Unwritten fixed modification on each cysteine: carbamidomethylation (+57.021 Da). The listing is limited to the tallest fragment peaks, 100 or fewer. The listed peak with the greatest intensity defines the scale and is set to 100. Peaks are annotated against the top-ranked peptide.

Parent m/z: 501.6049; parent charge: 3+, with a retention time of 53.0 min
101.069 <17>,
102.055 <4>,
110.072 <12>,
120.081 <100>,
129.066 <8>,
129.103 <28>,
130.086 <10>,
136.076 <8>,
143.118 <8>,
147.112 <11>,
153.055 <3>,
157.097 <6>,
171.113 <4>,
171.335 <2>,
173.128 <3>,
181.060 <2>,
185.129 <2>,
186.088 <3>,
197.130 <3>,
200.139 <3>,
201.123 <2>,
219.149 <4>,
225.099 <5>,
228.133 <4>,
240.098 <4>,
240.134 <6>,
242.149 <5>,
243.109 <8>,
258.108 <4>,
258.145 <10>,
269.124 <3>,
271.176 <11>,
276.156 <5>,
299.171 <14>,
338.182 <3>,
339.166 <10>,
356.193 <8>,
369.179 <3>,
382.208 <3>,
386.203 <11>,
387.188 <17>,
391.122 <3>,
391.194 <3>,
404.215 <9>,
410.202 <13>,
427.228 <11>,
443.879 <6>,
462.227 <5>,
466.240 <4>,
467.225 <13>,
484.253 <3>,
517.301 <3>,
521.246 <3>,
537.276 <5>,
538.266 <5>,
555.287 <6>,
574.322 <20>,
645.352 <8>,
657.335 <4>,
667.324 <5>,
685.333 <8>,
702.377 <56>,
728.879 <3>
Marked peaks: 102.06 (immonium E), 120.08 (immonium F), 129.07 (int AG), 129.10 (y1-H2O), 130.09 (y1-NH3), 143.12 (int GL-CO), 147.11 (y1), 157.10 (int VG), 171.11 (int GL), 185.13 (int LA), 186.09 (int GAG), 200.14 (int NL-CO), 225.10 (b2-H2O), 228.13 (int NL), 240.10 (int QE-H2O), 242.15 (int LQ), 243.11 (b2), 258.11 (int QE), 258.15 (y2-H2O), 276.16 (y2), 299.17 (int NLA), 338.18 (b3-H2O), 339.17 (b3-NH3), 356.19 (b3), 386.20 (y3-H2O), 387.19 (y3-NH3), 404.22 (y3), 410.20 (b4-NH3), 427.23 (b4), 466.24 (b5-H2O), 467.23 (b5-NH3), 484.25 (b5), 517.30 (y4), 537.28 (b6-H2O), 538.27 (b6-NH3), 555.29 (b6), 574.32 (y5), 645.35 (y6), 685.33 (b7-NH3), 702.38 (y7)
Candidates, best first:
#1 QNLAGAFVGAGLQEK, 99%
Elemental formula: C66H107N19O21
Explained intensity: 80%
Backbone bonds with an ion: 12 of 14
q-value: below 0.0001

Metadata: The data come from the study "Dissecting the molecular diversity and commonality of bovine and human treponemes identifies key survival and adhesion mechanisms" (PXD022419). Recorded for this sample: material: cell pellet. Digested with trypsin. MS instrument: Q Exactive.